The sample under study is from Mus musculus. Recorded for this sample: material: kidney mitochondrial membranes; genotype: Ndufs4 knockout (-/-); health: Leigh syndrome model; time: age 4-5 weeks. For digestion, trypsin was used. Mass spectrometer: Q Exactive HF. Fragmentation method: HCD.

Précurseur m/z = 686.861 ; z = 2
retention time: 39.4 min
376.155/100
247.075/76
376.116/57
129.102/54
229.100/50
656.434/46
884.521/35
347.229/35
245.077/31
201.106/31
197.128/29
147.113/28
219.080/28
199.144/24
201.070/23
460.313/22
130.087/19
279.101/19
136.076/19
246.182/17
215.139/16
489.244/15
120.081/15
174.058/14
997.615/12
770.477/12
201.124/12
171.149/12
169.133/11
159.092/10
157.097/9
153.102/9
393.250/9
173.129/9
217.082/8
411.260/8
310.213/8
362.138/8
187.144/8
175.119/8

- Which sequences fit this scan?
  MDEINNPVLTVK (prob. 99%)

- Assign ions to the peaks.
  y1 147.11, y2 246.18, y3 347.23, y4 460.31, y6 656.43, y7 770.48, y8 884.52, b2 247.08, b3 376.12, y1-H2O 129.10, y1-NH3 130.09, a2 219.08, internal PV-CO 169.13, internal TV-CO 173.13, internal LT-CO 187.14, internal PV 197.13, internal TV 201.12, internal LT 215.14, internal DE-CO 217.08, internal DE 245.08, internal PVL 310.21, internal PVLT 411.26

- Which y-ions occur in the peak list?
  y1, y2, y3, y4, y6, y7 and y8.

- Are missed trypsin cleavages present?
  No, none.

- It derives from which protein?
  Cytochrome c oxidase subunit 2 (Mtco2, P00405), residues 87 to 98 (not unique: other genes encoding it, 1).

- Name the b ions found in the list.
  b2 and b3.